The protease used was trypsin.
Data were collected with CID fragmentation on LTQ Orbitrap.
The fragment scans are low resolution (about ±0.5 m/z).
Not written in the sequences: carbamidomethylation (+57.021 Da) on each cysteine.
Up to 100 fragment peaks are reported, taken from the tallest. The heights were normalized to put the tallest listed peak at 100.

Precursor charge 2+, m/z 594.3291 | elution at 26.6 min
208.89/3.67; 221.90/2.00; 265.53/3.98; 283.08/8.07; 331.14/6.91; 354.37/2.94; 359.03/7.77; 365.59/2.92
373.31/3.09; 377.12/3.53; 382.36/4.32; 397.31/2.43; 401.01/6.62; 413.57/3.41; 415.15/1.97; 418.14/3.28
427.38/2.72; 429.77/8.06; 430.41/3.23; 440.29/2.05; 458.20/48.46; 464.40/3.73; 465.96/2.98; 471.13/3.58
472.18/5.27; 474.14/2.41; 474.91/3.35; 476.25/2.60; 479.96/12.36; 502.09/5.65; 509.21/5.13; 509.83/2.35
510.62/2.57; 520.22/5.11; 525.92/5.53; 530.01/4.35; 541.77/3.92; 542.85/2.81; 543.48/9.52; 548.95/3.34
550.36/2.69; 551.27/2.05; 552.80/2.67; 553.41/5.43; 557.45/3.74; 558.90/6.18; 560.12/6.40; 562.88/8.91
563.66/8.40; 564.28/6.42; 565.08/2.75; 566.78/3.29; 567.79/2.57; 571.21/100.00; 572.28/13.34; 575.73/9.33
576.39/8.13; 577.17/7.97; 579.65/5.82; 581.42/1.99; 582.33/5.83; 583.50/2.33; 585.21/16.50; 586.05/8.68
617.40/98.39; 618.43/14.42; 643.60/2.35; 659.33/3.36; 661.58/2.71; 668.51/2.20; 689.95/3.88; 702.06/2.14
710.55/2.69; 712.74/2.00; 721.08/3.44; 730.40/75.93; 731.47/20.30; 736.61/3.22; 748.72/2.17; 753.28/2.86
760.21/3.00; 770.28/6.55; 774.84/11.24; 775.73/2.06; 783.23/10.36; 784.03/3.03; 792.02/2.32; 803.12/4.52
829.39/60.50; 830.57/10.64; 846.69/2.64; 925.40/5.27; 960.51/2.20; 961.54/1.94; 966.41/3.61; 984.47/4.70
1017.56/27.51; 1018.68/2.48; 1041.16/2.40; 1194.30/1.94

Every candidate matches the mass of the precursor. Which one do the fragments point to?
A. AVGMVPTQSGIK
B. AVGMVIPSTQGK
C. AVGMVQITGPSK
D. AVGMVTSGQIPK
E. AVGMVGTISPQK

Option B. b and y ions that find a matching peak: 12 for A, 16 for B, 13 for C, 11 for D and 12 for E.

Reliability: secure, 99%
Annotation: 331.14 -> a4, 359.03 -> b4, 415.15 -> y4-H2O, 440.29 -> b5-H2O, 458.20 -> b5, 520.22 -> y5, 571.21 -> b6, 572.28 -> b6 M+1, 585.21 -> parent-H2O(2+), 617.40 -> y6, 618.43 -> y6 M+1, 730.40 -> y7, 731.47 -> y7 M+1, 829.39 -> y8, 830.57 -> y8 M+1, 960.51 -> y9, 966.41 -> b10-H2O, 984.47 -> b10, 1017.56 -> y10, 1018.68 -> y10 M+1